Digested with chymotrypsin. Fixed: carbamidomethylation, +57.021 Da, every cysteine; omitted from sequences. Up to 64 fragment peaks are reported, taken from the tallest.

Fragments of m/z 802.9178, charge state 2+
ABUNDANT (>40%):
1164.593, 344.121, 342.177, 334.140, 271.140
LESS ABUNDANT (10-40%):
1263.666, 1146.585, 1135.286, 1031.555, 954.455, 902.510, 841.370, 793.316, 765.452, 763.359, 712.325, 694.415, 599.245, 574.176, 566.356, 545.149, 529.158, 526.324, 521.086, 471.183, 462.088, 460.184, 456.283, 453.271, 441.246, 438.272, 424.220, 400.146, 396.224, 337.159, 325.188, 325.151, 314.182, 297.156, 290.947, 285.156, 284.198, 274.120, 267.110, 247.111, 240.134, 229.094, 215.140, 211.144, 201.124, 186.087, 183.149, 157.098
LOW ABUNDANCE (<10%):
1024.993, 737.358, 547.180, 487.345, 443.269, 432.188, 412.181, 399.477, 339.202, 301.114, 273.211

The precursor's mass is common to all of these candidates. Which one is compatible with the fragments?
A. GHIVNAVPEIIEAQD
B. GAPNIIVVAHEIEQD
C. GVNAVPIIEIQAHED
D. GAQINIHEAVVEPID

Answer: C
Matched b and y ions: 0 for A, 1 for B, 12 for C and 0 for D.

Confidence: confident
Matched peaks: y3 = 400.146, y4 = 471.183, y5 = 599.245, y6 = 712.325, y7 = 841.370, y8 = 954.455, y10 = 1164.593, y11 = 1263.666, b2 = 157.098, b3 = 271.140, b4 = 342.177, b5 = 441.246, y7-H2O++ = 412.181, y10-H2O = 1146.585, b4-NH3 = 325.151, b5-NH3 = 424.220, a4 = 314.182, internal-VNA = 285.156, internal-PIIE = 453.271, internal-PIIEI = 566.356, internal-PIIEIQ = 694.415